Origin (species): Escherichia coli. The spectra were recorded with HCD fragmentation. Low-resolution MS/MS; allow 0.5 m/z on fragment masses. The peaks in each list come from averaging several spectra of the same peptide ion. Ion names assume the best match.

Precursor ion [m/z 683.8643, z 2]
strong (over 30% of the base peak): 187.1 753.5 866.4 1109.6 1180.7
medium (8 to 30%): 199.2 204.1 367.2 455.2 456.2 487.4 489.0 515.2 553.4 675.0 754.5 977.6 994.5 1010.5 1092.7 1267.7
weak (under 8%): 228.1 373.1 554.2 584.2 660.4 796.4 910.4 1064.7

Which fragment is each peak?
  187.1 b2
  204.1 y2
  367.2 y3
  373.1 b4
  489.0 y9-H2O 2+
  553.4 y5
  554.2 y5 isotope
  675.0 prec-H2O 2+
  753.5 y7
  754.5 y7 isotope
  796.4 b8-H2O
  866.4 y8
  977.6 y9-NH3
  994.5 y9
  1109.6 y10
  1180.7 y11
  1267.7 y12

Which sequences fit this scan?
VSADQISIVSYGK
Certainty: 0.99

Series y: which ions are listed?
y2, y3, y5, y7, y8, y9, y10, y11 and y12.

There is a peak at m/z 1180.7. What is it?
The signal at m/z 1180.7 is annotated y11: the last 11 residues (ADQISIVSYGK), charge 1+.

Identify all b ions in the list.
b2 and b4.